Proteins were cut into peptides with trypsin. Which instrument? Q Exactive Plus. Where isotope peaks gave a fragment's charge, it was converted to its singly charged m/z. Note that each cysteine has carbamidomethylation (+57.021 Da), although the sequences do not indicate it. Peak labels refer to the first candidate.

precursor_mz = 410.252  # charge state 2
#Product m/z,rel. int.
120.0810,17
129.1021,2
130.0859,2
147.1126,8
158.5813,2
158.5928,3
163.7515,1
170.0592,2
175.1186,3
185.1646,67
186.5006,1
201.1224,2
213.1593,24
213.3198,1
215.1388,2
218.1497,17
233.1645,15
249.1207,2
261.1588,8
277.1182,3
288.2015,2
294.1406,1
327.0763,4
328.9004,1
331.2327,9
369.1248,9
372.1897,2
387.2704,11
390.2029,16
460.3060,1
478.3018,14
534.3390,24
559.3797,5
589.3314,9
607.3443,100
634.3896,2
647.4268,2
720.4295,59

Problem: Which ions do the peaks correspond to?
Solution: 120.08 [Imm-F]; 129.10 [y1-H2O]; 130.09 [y1-NH3]; 147.11 [y1]; 185.16 [a2]; 201.12 [y2-NH3]; 213.16 [b2]; 218.15 [y2]; 233.16 [int. FL-CO]; 249.12 [int. EF-CO]; 261.16 [int. FL]; 277.12 [int. EF]; 331.23 [y3]; 372.19 [int. LEF-H2O]; 390.20 [int. LEF]; 478.30 [y4]; 589.33 [y5-H2O]; 607.34 [y5]; 720.43 [y6]

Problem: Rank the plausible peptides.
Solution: VLEFLAK
Posterior probability: 0.99
Alternatives: none found

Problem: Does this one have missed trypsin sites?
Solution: Zero missed sites.

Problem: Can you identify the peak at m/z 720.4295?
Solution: Ion y6 is the peak at m/z 720.4295: the last 6 residues (LEFLAK), charge 1+.

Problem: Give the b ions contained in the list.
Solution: b2.